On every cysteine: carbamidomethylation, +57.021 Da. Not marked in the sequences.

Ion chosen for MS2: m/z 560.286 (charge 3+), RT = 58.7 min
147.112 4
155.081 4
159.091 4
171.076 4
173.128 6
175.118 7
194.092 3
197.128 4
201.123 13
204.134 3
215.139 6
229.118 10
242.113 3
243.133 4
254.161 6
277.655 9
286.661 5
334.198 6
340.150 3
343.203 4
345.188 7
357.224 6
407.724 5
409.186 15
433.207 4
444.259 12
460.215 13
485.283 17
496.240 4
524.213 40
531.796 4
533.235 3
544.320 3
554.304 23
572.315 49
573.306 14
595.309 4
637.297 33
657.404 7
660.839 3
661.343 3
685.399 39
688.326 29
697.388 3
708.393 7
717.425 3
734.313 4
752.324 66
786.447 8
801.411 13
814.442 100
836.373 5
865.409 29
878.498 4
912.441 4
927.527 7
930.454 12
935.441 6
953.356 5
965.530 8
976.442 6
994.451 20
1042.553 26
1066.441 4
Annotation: 175.12 is y(1), 409.19 is y(3), 524.21 is y(4), 637.30 is y(5), 752.32 is y(6), 865.41 is y(7), 433.21 is y(7)^2, 994.45 is y(8), 357.22 is b(3), 485.28 is b(4), 572.32 is b(5), 286.66 is b(5)^2, 685.40 is b(6), 343.20 is b(6)^2, 814.44 is b(7), 407.72 is b(7)^2, 927.53 is b(8), 1042.55 is b(9), 345.19 is y(3)-64, 460.22 is y(4)-64, 688.33 is y(6)-64, 734.31 is y(6)-18, 801.41 is y(7)-64, 930.45 is y(8)-64, 976.44 is y(8)-18, 554.30 is b(5)-18, 277.66 is b(5)-18^2, 334.20 is b(6)-18^2, 544.32 is a(5), 657.40 is a(6), 786.45 is a(7), 173.13 is internal-TV-28, 201.12 is internal-TV, 215.14 is internal-LE-28, 229.12 is internal-ID, 243.13 is internal-LE
Peptide: RTVQSLEIDLDSM[Oxidation]R
Probability: 0.99
Not ruled out: -
Modifications: oxidation on M13
Chemical formula: C68H119N21O26S
Explained intensity: 83%
Cleavages seen: 10 of 13
Protein: Keratin, type I cytoskeletal 18 (KRT18, P05783)

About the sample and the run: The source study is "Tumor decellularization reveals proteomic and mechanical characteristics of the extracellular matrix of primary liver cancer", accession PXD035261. This sample is of Homo sapiens origin. Proteolysis was carried out with trypsin. Data were collected with HCD fragmentation on Orbitrap Fusion Lumos.